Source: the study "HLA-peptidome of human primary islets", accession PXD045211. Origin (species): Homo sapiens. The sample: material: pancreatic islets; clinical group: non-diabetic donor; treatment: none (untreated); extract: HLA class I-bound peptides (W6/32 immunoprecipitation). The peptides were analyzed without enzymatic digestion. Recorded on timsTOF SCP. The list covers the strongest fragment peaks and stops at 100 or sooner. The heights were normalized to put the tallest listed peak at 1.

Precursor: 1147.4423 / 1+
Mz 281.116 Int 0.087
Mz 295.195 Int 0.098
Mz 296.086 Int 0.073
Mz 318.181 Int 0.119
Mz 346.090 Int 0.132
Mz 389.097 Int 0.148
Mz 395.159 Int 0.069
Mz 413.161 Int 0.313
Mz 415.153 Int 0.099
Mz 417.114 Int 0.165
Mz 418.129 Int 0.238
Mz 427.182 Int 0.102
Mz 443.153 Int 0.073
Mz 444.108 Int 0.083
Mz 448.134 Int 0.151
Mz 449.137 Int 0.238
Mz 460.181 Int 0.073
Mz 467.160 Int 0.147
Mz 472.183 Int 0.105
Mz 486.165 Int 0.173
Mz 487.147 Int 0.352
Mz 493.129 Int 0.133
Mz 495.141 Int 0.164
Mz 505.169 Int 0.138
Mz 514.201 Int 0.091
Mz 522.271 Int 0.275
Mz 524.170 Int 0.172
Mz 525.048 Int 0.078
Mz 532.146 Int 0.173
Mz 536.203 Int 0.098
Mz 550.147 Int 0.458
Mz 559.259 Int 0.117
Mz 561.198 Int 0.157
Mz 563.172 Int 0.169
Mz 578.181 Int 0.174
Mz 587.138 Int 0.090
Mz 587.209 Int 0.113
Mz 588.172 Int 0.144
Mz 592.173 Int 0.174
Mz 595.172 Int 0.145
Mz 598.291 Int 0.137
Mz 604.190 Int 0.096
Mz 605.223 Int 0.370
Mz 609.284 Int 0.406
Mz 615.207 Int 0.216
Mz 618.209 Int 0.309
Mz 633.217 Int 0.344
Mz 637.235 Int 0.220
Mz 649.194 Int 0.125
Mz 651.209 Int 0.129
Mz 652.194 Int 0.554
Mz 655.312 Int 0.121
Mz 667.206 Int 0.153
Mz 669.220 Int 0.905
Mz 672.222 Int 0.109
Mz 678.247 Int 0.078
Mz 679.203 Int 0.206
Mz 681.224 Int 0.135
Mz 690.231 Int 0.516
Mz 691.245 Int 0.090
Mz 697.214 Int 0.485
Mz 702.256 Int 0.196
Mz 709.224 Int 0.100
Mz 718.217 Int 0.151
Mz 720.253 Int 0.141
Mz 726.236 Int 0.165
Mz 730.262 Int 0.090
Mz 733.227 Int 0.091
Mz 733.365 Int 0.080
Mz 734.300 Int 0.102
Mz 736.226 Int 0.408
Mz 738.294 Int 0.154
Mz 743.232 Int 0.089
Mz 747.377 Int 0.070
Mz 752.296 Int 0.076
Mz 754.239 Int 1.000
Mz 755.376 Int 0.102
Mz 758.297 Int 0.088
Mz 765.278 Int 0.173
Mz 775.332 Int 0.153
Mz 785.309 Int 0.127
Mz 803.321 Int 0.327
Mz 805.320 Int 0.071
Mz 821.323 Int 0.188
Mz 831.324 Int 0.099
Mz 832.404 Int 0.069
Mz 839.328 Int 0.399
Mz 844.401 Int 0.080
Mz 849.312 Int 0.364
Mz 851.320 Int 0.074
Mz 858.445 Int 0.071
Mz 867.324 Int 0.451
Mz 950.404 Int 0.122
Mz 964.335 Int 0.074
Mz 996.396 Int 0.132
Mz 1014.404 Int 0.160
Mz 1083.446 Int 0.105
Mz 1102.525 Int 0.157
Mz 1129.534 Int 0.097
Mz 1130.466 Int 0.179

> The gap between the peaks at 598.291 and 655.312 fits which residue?
Delta = 57.021; match: glycine (G) (residue mass 57.021).

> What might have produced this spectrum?
1. DDDM[Oxidation]GFGLFD, 0.99

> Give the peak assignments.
{"281.116": "y2", "598.291": "y5", "655.312": "y6", "346.090": "b3", "493.129": "b4", "550.147": "b5", "697.214": "b6", "754.239": "b7", "867.324": "b8", "633.217": "b6-CH4SO", "679.203": "b6-H2O", "690.231": "b7-CH4SO", "736.226": "b7-H2O", "803.321": "b8-CH4SO", "849.312": "b8-H2O", "950.404": "b9-CH4SO", "669.220": "a6", "726.236": "a7", "839.328": "a8", "1083.446": "p-CH4SO", "318.181": "int(FGL)", "467.160": "int(DM[Oxidation]GF)", "691.245": "b7-CH4SO isotope"}

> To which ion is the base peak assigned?
It is b7 at m/z 754.239: the first 7 residues (DDDMGFG), charge 1+.

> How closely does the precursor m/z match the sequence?
Calculation gives m/z 1147.4248, hence an error of +15.2 ppm.